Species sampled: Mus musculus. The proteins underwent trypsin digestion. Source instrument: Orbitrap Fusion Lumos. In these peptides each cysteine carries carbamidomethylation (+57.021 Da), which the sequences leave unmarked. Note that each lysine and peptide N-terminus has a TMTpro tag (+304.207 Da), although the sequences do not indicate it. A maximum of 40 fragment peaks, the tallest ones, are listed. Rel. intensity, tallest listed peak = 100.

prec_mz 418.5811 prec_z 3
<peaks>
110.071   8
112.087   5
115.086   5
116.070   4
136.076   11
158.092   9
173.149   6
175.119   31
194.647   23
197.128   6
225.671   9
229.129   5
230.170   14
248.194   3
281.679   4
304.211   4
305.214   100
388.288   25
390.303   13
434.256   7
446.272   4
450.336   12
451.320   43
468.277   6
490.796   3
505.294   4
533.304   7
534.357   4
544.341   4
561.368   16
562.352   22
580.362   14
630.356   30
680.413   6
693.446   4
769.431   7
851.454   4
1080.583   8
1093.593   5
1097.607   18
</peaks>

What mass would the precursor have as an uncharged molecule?
Result 1252.721 Da; calc: (m/z − 1.00728) × 3.

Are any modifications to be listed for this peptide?
No reportable modification.

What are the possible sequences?
YRPSSLAR
ID confidence: near certain

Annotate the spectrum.
305.214: cleaved tag, 175.119: y1, 630.356: y6, 136.076: immonium Y, 158.092: y1-17, 769.431: y7-17, 533.304: y5, 468.277: b1, 112.087: immonium R-17, 229.129: y2-17, 446.272: y4